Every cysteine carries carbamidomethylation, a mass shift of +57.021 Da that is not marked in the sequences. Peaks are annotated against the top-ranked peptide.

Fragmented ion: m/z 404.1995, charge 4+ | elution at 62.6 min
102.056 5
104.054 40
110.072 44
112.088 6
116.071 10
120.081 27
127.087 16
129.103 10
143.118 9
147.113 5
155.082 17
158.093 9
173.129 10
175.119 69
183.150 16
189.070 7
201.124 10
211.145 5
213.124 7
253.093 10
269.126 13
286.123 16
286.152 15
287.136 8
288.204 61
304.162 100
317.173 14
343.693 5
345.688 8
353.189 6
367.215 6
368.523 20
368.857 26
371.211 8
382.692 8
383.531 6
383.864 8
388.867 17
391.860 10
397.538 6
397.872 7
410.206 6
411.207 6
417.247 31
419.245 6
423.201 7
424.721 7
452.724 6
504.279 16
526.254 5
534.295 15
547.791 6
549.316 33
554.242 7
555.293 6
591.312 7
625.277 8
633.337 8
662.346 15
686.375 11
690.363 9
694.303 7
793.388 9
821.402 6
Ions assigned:
mz,ion
175.12,y_1
304.16,y_2
417.25,y_3
504.28,y_4
591.31,y_5
662.35,y_6
793.39,y_7
189.07,b_2
286.12,b_3
821.40,b_8
411.21,b_8++
158.09,y_1-NH3
286.15,y_2-H2O
287.14,y_2-NH3
127.09,GP-CO internal
155.08,GP internal
173.13,SI-CO internal
183.15,PL-CO internal
201.12,SI internal
211.15,PL internal
253.09,DH internal
423.20,GLDH internal
633.34,PLGLDH internal
102.06,E immonium
104.05,M immonium
110.07,H immonium
112.09,R-NH3 immonium
Interpretation: MGPLGLDHMASSIER (prob. 99%)
Theoretical neutral mass: 1612.7701 Da
Error: -0.8 ppm
Matched intensity: 54%
Backbone bonds with an ion: 9 of 14
Source protein: Heterogeneous nuclear ribonucleoprotein M (HNRNPM, P52272)
Protein positions: 457-471
Observed mass: 1612.769 Da
Residues whose order the peaks leave open: M1-G2, L4-H8

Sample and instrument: The sample derives from Homo sapiens. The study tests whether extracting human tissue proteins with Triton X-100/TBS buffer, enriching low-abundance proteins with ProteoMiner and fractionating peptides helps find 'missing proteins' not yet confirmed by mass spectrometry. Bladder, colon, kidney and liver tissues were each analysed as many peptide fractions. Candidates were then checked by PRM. Recorded for this sample: material: kidney tissue; method: LC-MS/MS, Q Exactive HF. The digestion used trypsin. The spectra were recorded with HCD fragmentation.